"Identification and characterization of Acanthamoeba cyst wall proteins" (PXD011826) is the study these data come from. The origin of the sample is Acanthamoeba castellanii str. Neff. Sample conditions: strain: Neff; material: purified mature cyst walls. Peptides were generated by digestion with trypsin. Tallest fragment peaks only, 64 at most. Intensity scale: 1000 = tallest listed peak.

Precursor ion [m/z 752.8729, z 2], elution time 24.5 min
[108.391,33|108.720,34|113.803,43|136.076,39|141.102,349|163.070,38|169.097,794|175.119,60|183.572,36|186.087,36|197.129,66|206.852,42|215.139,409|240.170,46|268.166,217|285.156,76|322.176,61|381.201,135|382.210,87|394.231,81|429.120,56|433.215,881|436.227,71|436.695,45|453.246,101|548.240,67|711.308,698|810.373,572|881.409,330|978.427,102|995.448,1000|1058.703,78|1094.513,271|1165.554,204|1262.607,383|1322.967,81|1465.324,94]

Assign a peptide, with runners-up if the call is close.
EIPAVNAVYDGSNR
Probability correct: 99%
Could also be: none in contention

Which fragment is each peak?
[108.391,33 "?"|108.720,34 "?"|113.803,43 "?"|136.076,39 "imm Y"|141.102,349 "internal PA-CO"|163.070,38 "?"|169.097,794 "internal PA"|175.119,60 "y1"|183.572,36 "?"|186.087,36 "internal NA"|197.129,66 "?"|206.852,42 "?"|215.139,409 "a2"|240.170,46 "?"|268.166,217 "internal PAV"|285.156,76 "internal AVN"|322.176,61 "b3-H2O"|381.201,135 "?"|382.210,87 "internal PAVN"|394.231,81 "?"|429.120,56 "?"|433.215,881 "y4"|436.227,71 "?"|436.695,45 "?"|453.246,101 "internal PAVNA"|548.240,67 "y5"|711.308,698 "y6"|810.373,572 "y7"|881.409,330 "y8"|978.427,102 "y9-NH3"|995.448,1000 "y9"|1058.703,78 "?"|1094.513,271 "y10"|1165.554,204 "y11"|1262.607,383 "y12"|1322.967,81 "?"|1465.324,94 "?"]

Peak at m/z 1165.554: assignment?
The ion observed at m/z 1165.554 is y11. It represents the last 11 residues (AVNAVYDGSNR), charge 1+.